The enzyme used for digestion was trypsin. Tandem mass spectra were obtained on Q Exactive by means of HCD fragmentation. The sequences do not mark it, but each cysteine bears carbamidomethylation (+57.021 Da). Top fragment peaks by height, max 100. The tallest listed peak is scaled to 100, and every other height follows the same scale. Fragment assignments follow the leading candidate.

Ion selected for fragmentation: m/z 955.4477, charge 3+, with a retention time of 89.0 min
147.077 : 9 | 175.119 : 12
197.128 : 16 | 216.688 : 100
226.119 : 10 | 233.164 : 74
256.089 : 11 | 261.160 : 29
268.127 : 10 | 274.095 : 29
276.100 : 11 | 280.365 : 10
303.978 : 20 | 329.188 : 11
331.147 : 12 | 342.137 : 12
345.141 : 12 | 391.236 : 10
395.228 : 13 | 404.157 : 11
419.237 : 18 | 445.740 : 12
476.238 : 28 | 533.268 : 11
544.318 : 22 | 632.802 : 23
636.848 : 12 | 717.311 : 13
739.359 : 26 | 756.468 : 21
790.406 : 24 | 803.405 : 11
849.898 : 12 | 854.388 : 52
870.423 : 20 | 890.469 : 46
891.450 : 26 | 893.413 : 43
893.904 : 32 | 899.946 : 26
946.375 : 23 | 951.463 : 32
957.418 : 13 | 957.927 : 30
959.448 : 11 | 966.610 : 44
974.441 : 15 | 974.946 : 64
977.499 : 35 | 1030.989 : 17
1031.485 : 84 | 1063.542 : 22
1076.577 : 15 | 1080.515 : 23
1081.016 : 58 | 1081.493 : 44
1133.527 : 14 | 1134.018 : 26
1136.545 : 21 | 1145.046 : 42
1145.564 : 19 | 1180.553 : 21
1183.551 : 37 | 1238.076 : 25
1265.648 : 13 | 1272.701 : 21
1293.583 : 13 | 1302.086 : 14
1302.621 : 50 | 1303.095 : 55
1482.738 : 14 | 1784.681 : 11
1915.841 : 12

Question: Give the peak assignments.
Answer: y1 +R at 175.119, y5 at 533.268, y8 +FRD at 951.463, y8^2 at 476.238, y11^2 +PTN[Deamidated] at 632.802, y15^2 at 849.898, y16^2 +S at 893.413, y17^2 +Y at 974.946, y18^2 +L at 1031.485, y19^2 +V at 1081.016, y20^2 +Q at 1145.046, y21^2 +A at 1180.553, y22^2 +D at 1238.076, y23^2 +E at 1302.621, b2 +FI at 261.160, b7 at 803.405, y20-NH3^2 at 1136.545, y23-H2O^2 at 1293.583, a2 at 233.164

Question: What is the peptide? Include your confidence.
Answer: FIEDAQVLYSSEAFPTN[Deamidated]FRDSEAAR
P(correct): 98%

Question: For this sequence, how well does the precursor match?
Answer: The mass error is -3.1 ppm, as the calculated m/z is 955.4506.